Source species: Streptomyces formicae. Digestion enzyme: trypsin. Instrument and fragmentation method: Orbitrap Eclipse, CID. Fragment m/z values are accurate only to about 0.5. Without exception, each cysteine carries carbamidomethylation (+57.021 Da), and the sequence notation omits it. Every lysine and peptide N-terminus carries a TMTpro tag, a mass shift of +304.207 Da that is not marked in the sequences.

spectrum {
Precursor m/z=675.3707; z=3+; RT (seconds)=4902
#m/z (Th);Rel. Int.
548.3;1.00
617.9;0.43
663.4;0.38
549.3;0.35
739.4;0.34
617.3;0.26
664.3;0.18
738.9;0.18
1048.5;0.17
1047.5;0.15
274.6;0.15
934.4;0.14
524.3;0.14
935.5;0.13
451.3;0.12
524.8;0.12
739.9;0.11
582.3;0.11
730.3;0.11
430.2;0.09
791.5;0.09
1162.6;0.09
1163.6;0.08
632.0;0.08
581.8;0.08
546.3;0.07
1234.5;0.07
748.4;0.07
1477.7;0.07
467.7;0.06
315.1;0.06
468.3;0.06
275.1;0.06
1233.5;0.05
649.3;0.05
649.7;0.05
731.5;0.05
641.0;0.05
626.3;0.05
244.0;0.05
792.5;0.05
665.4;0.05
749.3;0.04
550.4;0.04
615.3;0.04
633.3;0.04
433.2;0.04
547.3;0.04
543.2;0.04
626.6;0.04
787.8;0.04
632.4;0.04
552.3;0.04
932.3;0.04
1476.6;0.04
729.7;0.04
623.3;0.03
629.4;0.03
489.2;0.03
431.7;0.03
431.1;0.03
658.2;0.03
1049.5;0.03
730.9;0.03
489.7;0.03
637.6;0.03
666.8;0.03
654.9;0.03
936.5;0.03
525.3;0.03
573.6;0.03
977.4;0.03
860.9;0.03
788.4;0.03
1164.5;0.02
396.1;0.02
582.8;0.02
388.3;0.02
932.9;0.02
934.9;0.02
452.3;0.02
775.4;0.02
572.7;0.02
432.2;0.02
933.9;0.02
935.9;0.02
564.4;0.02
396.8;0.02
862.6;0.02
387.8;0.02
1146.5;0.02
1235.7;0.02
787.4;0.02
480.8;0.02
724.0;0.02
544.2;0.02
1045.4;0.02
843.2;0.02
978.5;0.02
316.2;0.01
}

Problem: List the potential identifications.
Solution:
#1 QLSDWLDAQDPK | 0.99

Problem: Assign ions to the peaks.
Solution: 548.3 -> y2+ | 663.4 -> y3+ | 549.3 -> y2+ isotope | 617.3 -> b8++ | 664.3 -> y3+ isotope | 738.9 -> b10++ | 1047.5 -> b6+ | 274.6 -> y2++ | 934.4 -> b5+ | 524.3 -> b6++ | 451.3 -> y1+ | 582.3 -> b7++ | 791.5 -> y4+ | 1162.6 -> b7+ | 1163.6 -> b7+ isotope | 748.4 -> b4+ | 792.5 -> y4+ isotope | 633.3 -> b3+ | 433.2 -> b1+ | 489.2 -> y6++ | 431.7 -> y5++ | 977.4 -> y6+ | 452.3 -> y1+ isotope | 978.5 -> y6+ isotope

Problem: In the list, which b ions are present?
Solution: b1, b3, b4, b5, b6, b7, b8 and b10.

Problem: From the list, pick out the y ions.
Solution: y1, y2, y3, y4, y5 and y6.

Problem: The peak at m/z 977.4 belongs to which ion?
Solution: The ion at m/z 977.4 is y6+, corresponding to the last 6 residues (DAQDPK), charge 1+.